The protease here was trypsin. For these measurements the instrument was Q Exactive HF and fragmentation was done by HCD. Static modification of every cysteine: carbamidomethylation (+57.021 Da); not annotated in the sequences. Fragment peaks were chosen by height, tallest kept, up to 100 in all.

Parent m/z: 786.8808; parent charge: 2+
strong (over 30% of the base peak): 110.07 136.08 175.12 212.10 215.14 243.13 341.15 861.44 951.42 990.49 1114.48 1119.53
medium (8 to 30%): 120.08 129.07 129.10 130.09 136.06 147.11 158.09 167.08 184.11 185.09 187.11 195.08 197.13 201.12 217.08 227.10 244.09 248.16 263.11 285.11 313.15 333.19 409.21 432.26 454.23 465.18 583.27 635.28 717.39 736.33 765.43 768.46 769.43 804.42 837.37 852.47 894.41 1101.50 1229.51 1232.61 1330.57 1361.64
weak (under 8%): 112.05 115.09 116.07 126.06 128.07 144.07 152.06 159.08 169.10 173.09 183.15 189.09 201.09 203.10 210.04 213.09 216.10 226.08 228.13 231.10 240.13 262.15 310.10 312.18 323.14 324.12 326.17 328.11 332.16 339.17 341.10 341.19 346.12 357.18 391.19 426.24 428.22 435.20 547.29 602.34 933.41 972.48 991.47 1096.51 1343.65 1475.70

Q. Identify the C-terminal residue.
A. Arginine (R)

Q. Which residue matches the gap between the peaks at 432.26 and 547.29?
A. The match is aspartate (D): gap 115.03, residue mass 115.03.

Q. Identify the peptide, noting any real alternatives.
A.
1. PNEIEEGSGLDVASR [very strong]

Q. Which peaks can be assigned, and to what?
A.
- y1-17, 158.09
- int AS, 159.08
- y1, 175.12
- a2, 184.11
- b2-17, 195.08
- b2, 212.10
- int EI-28, 215.14
- int NE-28, 216.10
- int NE-18, 226.08
- int EI, 243.13
- int NE, 244.09
- y2, 262.15
- a3, 313.15
- b3-18, 323.14
- b3-17, 324.12
- y3, 333.19
- int NEI-18, 339.17
- b3, 341.15
- int NEI, 357.18
- y4, 432.26
- b4, 454.23
- y5, 547.29
- b5, 583.27
- y7, 717.39
- y8, 804.42
- y9, 861.44
- y10-18, 972.48
- y10, 990.49
- y11, 1119.53
- y12, 1232.61
- y13-18, 1343.65
- y13, 1361.64
- y14, 1475.70

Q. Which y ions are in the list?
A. y1, y2, y3, y4, y5, y7, y8, y9, y10, y11, y12, y13 and y14.